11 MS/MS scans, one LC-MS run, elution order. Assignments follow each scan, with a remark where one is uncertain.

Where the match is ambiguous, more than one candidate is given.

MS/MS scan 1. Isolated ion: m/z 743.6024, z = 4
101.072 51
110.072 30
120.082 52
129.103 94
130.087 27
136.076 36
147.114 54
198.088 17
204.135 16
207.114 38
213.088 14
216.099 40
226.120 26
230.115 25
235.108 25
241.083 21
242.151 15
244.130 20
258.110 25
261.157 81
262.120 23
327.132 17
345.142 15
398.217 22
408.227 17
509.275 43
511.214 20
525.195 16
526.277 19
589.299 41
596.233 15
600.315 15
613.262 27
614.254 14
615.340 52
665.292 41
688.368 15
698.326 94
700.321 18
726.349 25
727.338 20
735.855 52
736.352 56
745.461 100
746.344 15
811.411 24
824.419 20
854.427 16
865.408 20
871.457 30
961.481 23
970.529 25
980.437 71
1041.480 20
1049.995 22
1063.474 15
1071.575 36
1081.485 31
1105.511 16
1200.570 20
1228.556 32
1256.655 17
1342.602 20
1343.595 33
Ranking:
1) QESQSAIQSGN[Deamidated]GHHELLNNNLGDQHGGK picked at isotope +1: uncertain
2) QESQSAIQSGNGHHELLNNN[Deamidated]LGDQHGGK picked at isotope +1: outside chance
3) QESQSAIQSGNGHHELLNN[Deamidated]NLGDQHGGK picked at isotope +1: outside chance
4) QESQSAIQSGNGHHELLN[Deamidated]NNLGDQHGGK picked at isotope +1: outside chance
Assignments under the best match:
a1	101.072
imm H	110.072
y1-H2O	129.103
y1-NH3	130.087
y1	147.114
y2	204.135
a2	230.115
b2-NH3	241.083
y3-NH3	244.130
b2	258.110
y3	261.157
b3-H2O	327.132
b3	345.142
y4	398.217
y5	526.277
b6-H2O	613.262
y7	698.326
b7-H2O	726.349
y8	811.411
y20-NH3^2	1041.480
y20^2	1049.995
y21-NH3^2	1105.511

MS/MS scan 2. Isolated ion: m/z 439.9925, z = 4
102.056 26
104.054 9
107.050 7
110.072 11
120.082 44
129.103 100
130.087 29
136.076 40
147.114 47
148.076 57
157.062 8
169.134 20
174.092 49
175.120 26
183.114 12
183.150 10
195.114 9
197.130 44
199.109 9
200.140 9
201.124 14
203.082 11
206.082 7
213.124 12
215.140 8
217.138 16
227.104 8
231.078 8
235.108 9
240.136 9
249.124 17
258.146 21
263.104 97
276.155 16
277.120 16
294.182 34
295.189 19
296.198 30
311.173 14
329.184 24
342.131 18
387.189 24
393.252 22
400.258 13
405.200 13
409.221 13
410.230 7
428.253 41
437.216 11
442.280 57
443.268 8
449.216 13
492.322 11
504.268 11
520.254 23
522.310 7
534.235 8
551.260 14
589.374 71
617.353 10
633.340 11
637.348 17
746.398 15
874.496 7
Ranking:
1) KAEVPEDLKELVEEK picked at isotope +1: secure
Assignments:
imm E	102.056
y1-H2O	129.103
y1-NH3	130.087
y1	147.114
b2-NH3	183.114
b2	200.140
y2-H2O	258.146
y2	276.155
b3-H2O	311.173
b3	329.184
int. PED	342.131
y3-H2O	387.189
a4	400.258
y3	405.200
b4	428.253
y4	504.268
y5	617.353
y6	746.398
y7	874.496

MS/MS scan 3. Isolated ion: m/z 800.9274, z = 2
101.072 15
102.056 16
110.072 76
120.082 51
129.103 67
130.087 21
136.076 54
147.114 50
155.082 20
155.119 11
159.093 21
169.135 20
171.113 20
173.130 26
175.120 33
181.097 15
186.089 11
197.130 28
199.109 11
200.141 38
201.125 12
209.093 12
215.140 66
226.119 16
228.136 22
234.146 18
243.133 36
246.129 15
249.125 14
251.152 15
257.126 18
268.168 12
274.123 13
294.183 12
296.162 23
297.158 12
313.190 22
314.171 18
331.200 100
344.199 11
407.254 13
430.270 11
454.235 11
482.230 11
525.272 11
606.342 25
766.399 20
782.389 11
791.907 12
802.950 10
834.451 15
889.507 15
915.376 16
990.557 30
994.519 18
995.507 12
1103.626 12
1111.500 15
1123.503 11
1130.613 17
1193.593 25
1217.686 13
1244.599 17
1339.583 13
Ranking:
1) LHRPFDIDVFNAR picked at isotope +1: uncertain
Assignments:
imm H	110.072
imm F	120.082
y1	175.120
b2	251.152
b3	407.254
y5	606.342
b6	766.399
y7	834.451
b8	994.519
y10	1193.593

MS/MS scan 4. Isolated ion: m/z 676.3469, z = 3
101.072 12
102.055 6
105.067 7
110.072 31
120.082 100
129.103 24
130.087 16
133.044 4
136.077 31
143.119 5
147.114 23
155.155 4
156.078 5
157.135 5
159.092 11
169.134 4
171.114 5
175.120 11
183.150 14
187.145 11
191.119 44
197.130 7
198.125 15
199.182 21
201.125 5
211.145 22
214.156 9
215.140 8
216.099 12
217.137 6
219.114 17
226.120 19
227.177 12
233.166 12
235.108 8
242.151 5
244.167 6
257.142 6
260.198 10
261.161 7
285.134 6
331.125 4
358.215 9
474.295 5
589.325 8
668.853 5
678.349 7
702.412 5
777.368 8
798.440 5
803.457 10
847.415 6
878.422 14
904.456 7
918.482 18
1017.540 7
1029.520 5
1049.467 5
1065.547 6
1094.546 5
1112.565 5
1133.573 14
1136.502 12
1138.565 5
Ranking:
1) ILLGNYTLSSDSGDHYLR picked at isotope +3: favoured
Assignments:
imm H	110.072
imm Y	136.077
y1	175.120
a2	199.182
b2	227.177
y7	847.415
y9	1049.467
y10	1136.502

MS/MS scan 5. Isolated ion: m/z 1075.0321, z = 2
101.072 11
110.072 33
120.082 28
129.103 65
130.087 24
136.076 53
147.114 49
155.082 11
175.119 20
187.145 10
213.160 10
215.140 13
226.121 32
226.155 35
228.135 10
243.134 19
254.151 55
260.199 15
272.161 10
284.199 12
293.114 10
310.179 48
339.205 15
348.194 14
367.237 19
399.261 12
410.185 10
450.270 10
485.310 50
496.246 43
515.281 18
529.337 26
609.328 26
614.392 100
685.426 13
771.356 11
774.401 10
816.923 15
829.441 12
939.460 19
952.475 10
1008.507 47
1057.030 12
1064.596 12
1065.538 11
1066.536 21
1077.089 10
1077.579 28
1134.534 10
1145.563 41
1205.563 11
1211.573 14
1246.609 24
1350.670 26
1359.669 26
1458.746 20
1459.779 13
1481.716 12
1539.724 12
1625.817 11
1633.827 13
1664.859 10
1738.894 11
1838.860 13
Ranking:
1) GTLEDSSVLTHGLNDIGEYK picked at isotope +1: secure
Assignments:
imm H	110.072
y1-H2O	129.103
y1-NH3	130.087
imm Y	136.076
y1	147.114
b3-H2O	254.151
b3	272.161
y2	310.179
y4	496.246
y5	609.328
b8-H2O	771.356
y15^2	816.923
y9	1008.507
prec-H2O^2	1065.538
y10	1145.563
y11	1246.609
y12	1359.669
y13	1458.746
b15	1539.724
b18	1838.860

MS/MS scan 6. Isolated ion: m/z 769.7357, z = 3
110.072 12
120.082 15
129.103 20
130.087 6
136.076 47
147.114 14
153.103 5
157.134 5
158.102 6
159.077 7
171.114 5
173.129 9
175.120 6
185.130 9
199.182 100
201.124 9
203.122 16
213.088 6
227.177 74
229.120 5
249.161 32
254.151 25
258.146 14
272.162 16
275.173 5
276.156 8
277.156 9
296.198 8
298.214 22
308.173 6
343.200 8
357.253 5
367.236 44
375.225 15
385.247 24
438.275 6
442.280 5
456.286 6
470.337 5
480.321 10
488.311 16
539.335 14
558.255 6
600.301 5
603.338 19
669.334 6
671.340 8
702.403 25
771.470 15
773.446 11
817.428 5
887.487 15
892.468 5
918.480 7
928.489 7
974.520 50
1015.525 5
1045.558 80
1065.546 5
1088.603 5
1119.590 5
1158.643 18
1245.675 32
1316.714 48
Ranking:
1) LYSSPDLDDLVKENELTVQK picked at isotope +1: probable
Assignments:
y1-H2O	129.103
y1-NH3	130.087
imm Y	136.076
y1	147.114
a2	249.161
y2-NH3	258.146
y2	275.173
b2	277.156
y16^2	928.489
y18^2	1015.525
y9	1088.603

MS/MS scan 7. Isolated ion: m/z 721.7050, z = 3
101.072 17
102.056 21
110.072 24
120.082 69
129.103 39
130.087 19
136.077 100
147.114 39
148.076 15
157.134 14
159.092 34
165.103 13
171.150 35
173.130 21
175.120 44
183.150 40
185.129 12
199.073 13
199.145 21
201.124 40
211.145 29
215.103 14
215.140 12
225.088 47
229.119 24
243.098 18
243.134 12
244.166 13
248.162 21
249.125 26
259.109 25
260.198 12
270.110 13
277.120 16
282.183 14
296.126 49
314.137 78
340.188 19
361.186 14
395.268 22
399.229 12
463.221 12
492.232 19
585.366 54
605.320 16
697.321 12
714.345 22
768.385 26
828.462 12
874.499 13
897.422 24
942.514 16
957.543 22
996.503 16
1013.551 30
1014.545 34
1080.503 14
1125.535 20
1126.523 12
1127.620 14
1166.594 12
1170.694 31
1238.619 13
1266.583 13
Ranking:
1) VVESNGQPLIEVEYLDETK picked at isotope +1: secure
Assignments:
imm Q	101.072
imm E	102.056
y1-H2O	129.103
y1-NH3	130.087
imm Y	136.077
y1	147.114
a2	171.150
b2	199.145
y2	248.162
y4	492.232
y5	605.320
b7-NH3	697.321
b7	714.345
y6	768.385
y7	897.422
y8	996.503
y9	1125.535
y10	1238.619

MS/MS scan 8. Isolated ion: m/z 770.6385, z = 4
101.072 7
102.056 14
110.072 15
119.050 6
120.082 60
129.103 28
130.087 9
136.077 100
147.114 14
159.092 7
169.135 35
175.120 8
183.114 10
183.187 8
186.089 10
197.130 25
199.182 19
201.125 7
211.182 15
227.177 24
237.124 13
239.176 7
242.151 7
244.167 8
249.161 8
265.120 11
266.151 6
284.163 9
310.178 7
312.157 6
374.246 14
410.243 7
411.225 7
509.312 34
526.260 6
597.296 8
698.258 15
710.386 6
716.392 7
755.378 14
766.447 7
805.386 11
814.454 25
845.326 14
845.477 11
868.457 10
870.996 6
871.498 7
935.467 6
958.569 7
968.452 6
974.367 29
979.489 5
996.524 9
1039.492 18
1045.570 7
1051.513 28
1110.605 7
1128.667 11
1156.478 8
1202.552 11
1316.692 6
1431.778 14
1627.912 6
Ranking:
1) HMQDEGFEVTYLPVSSEGLINLDDLKK picked at isotope +2: probable
Assignments:
imm Q	101.072
imm E	102.056
imm H	110.072
imm F	120.082
y1-H2O	129.103
y1-NH3	130.087
imm Y	136.077
y1	147.114
int. PVS-H2O	266.151
int. PVS	284.163
b6	698.258
y13^2	716.392
y15^2	814.454
b7	845.326
y7	845.477
y16^2	870.996
y16^2 M+1	871.498
y8	958.569
b8	974.367
y10	1128.667
b10-H2O	1156.478
y13	1431.778
y15	1627.912

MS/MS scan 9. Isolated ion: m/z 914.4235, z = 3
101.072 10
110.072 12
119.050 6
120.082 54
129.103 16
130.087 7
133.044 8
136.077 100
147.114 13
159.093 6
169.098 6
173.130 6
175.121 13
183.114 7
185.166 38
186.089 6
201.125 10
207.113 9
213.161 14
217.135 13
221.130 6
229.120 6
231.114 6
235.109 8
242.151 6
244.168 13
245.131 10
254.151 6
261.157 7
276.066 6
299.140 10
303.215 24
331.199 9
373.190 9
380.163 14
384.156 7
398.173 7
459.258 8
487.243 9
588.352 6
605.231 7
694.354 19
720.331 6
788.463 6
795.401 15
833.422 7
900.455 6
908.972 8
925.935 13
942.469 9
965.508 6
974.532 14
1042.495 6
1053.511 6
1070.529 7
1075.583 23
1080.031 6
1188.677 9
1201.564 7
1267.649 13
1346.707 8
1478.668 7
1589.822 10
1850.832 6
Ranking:
1) FSYYGLSAPFQNYMQFTPEHSPK picked at isotope +2: probable
Assignments:
imm Q	101.072
imm H	110.072
imm F	120.082
y1-H2O	129.103
y1-NH3	130.087
imm Y	136.077
y1	147.114
int. AP	169.098
int. LS-CO	173.130
int. LS-H2O	183.114
int. LS	201.125
a2	207.113
int. PF-CO	217.135
b2	235.109
y2	244.168
int. PF	245.131
y3	331.199
int. PFQ	373.190
b3-H2O	380.163
int. YYG	384.156
b3	398.173
y6	694.354
y7	795.401
y15^2	925.935
y8	942.469
y9-NH3	1053.511
y9	1070.529
y10	1201.564
y12	1478.668

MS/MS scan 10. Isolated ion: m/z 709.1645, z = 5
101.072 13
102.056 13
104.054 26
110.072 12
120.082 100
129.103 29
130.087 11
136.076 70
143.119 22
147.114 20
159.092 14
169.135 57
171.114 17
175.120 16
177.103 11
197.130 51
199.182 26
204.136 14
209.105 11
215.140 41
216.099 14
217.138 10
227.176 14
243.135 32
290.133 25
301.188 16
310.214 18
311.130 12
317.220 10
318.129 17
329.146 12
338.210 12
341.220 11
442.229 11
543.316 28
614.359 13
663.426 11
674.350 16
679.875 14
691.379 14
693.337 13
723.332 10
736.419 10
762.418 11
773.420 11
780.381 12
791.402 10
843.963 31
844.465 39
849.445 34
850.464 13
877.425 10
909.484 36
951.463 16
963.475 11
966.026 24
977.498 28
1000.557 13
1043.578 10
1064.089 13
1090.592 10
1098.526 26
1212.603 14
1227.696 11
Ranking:
1) ELLSTYGFDGDNTPVIMGSALMALEDKKPEIGK picked at isotope +2: probable
Assignments:
a1	102.056
imm M	104.054
imm F	120.082
y1-H2O	129.103
y1-NH3	130.087
imm Y	136.076
int. IG-CO	143.119
y1	147.114
int. PV-CO	169.135
int. IG	171.114
int. PV	197.130
int. LL-CO	199.182
y2	204.136
a2	215.140
int. NT	216.099
int. LL	227.176
b2	243.135
int. PVI	310.214
y3	317.220
b3-H2O	338.210
y5	543.316
y11^2	614.359
y12^2	679.875
y13^2	736.419
y16^2	843.963
y16^2 M+1	844.465
y17^2	909.484
y18^2	966.026
y9	1043.578
y20^2	1064.089
y11	1227.696

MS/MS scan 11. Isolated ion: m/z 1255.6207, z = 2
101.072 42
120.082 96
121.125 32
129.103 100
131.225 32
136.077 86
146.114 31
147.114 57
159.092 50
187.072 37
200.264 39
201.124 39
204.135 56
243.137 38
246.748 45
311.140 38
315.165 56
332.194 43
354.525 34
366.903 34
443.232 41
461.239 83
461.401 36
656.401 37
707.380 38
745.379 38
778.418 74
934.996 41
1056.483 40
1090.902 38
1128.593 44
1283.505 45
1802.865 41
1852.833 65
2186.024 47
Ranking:
1) KIDSLVGESAQYFYEAFVEQGK picked at isotope +2: probable
Assignments:
imm Q	101.072
imm F	120.082
y1-H2O	129.103
imm Y	136.077
y1	147.114
int. GE	187.072
int. SL	201.124
y2	204.135
int. YF	311.140
y3-NH3	315.165
y3	332.194
y4-H2O	443.232
y4	461.239
b6	656.401
y6	707.380
y7	778.418
b11	1128.593
y16	1852.833

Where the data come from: Taxon: Candida albicans. Sample details: material: isolated mitochondria; extract: FASP trypsin digest. The digesting enzyme was trypsin. Peptides were fragmented with HCD and the spectra were recorded on LTQ Orbitrap Elite.